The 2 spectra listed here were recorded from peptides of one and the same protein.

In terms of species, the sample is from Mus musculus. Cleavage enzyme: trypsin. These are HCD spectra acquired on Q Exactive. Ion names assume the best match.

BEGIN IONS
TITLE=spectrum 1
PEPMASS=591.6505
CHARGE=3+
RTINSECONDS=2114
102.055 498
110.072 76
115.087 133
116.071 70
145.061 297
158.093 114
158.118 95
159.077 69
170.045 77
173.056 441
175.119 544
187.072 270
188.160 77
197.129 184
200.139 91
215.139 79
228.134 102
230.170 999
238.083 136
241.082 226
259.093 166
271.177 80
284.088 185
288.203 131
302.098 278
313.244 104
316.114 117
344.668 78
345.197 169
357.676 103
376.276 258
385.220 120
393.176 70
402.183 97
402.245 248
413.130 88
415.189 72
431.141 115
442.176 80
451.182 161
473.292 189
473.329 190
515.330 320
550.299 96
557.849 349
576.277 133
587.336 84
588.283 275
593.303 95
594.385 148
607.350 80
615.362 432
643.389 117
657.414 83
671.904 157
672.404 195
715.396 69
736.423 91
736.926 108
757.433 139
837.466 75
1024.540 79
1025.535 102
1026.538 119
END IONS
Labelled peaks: 175.119 = y1 +R, 288.203 = y2 +I, 402.245 = y3 +N, 515.330 = y4 +I, 643.389 = y5 +Q, 757.433 = y6 +N, 557.849 = y7++ +K[+229.1629], 615.362 = y8++ +D, 671.904 = y9++ +I, 736.423 = y10++ +E, 173.056 = b2 +DG, 302.098 = b3 +E, 431.141 = b4 +E, 158.093 = y1-NH3, 271.177 = y2-NH3, 385.220 = y3-NH3, 284.088 = b3-H2O, 413.130 = b4-H2O, 145.061 = a2, 316.114 = int. GEE, 587.336 = int. DK[+229.1629]N, 715.396 = int. DK[+229.1629]NQ, 102.055 = Imm-E, 230.170 = tag ion, 672.404 = y9++ 13C, 736.926 = y10++ 13C
Proposed peptide: DGEEIDK[+229.1629]NQINIR (confidence 99%)

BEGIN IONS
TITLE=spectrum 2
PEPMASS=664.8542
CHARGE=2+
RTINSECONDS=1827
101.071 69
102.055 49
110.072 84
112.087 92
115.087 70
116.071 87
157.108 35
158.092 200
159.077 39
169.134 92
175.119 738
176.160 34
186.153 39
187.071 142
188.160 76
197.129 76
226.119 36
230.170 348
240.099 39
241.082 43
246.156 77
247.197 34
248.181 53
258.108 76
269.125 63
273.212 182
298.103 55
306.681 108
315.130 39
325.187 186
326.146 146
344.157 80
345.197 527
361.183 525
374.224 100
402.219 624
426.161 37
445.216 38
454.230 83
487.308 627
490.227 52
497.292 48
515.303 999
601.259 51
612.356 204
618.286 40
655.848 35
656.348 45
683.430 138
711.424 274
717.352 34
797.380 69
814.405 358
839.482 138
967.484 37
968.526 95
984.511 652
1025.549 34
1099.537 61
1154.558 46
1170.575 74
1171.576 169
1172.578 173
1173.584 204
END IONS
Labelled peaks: 175.119 = y1 +R, 361.183 = y3 +GE, 490.227 = y4 +E, 618.286 = y5 +Q, 717.352 = y6 +V, 814.405 = y7 +P, 984.511 = y9 +GL, 345.197 = b1 +[+229.1629]-N[+0.9840], 402.219 = b2 +G, 515.303 = b3 +L, 612.356 = b4 +P, 711.424 = b5 +V, 839.482 = b6 +Q, 968.526 = b7 +E, 1025.549 = b8 +G, 157.108 = y1-H2O, 158.092 = y1-NH3, 344.157 = y3-NH3, 601.259 = y5-NH3, 797.380 = y7-NH3, 967.484 = y9-NH3, 497.292 = b3-H2O, 374.224 = a2, 487.308 = a3, 683.430 = a5, 655.848 = p-H2O++, 656.348 = p-NH3++, 159.077 = int. EG-CO, 169.134 = int. PV-CO, 187.071 = int. EG, 197.129 = int. PV, 240.099 = int. QE-H2O, 258.108 = int. QE, 315.130 = int. QEG, 325.187 = int. PVQ, 454.230 = int. PVQE, 101.071 = Imm-Q, 102.055 = Imm-E, 112.087 = Imm-R-NH3, 230.170 = tag ion
Proposed peptide: [+229.1629]-N[+0.9840]GLPVQEGER (confidence 99%)

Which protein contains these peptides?
Myosin-binding protein C, slow-type (Mybpc1, A0A571BEN1).

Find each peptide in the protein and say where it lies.
NGLPVQEGER (454-463), DGEEIDKNQINIR (845-857).

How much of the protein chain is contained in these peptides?
They account for 23 of the protein's 1139 residues (2%).